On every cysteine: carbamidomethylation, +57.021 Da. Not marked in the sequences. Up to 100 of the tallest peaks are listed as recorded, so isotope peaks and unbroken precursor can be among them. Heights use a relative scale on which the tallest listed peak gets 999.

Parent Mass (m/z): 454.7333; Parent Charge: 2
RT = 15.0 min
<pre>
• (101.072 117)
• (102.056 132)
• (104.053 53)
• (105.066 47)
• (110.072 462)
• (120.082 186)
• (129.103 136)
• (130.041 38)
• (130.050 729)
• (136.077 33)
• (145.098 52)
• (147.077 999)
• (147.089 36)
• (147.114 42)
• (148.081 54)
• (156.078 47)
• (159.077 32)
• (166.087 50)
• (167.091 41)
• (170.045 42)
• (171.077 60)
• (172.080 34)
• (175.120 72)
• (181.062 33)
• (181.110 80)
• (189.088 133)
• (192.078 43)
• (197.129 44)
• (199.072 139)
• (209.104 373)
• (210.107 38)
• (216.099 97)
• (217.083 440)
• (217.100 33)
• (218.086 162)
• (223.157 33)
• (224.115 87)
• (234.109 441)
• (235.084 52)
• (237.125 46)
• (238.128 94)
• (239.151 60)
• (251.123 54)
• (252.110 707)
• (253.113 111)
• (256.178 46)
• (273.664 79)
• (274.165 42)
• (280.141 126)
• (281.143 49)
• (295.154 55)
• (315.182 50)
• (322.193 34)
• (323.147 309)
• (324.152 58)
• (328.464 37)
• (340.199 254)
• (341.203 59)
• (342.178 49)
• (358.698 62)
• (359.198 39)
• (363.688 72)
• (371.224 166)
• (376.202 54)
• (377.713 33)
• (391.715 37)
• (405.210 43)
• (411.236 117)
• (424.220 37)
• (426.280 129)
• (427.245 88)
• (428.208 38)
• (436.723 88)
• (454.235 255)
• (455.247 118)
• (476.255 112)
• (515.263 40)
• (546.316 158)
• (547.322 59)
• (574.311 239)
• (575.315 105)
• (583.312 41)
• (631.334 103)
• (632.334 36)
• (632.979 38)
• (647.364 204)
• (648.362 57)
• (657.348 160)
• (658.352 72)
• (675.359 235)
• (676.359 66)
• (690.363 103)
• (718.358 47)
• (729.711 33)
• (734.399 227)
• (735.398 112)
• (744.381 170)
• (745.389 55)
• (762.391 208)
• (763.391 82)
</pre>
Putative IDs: {"VRGGGFTSQ": "98%"}
Monoisotopic mass: 907.4512 Da
Intensity explained: 46%
Bond coverage: 5 of 8
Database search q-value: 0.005
Precursor neutral mass: 907.452 Da
Peptide ends: one end was not made by the enzyme
Residues whose order the peaks leave open: V1-R2
Peak labels:
imm(Q)	101.072
imm(F)	120.082
y1-NH3	130.050
y1	147.077
y1+i	148.081
y2-H2O	216.099
y2-NH3	217.083
y2-H2O+i	217.100
y2-NH3+i	218.086
y2	234.109
b2-NH3	239.151
b2	256.178
b5	427.245
a6	546.316
a6+i	547.322
b6	574.311
b6+i	575.315
a7	647.364
a7+i	648.362
b7-H2O	657.348
b7-H2O+i	658.352
b7	675.359
b7+i	676.359
a8	734.399
a8+i	735.398
b8-H2O	744.381
b8-H2O+i	745.389
b8	762.391
b8+i	763.391

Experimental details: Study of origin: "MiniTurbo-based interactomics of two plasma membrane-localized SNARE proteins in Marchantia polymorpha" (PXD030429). Biological source: Marchantia polymorpha. Proteolytic enzyme: trypsin. The peptide ions were fragmented by HCD; the mass spectrometer was Q Exactive.